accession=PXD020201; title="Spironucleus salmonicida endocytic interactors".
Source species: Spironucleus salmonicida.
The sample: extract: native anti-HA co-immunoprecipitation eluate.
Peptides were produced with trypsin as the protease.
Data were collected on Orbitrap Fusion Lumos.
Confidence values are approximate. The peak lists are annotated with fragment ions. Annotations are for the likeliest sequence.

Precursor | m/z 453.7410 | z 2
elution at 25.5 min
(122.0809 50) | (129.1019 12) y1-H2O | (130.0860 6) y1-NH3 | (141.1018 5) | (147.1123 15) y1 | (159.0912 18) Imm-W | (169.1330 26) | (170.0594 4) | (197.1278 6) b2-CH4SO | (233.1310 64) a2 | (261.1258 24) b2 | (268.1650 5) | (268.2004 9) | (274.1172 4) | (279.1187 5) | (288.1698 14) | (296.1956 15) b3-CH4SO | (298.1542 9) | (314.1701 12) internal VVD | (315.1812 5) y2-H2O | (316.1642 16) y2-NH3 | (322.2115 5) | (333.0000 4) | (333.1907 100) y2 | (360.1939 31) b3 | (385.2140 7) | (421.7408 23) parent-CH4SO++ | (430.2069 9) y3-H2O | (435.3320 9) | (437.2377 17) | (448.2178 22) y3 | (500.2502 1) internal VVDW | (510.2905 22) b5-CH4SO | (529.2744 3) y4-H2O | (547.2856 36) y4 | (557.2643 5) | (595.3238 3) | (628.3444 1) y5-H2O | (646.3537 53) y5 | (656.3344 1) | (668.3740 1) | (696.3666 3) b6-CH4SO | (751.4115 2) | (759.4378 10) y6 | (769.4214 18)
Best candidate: M[Oxidation]LVVDWK
Est. probability: 99%
Competing matches: -
PTMs: oxidation on M1
Molecular formula: C42H67N9O11S
Theoretical neutral mass: 905.4681 Da
Precursor mass error: -0.7 ppm
Intensity explained: 71%
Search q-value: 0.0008
Source protein: Vacuolar ATP synthase subunit H (SS50377_14227, V6LXY0)
Observed mass: 905.467 Da
Order taken from the database: none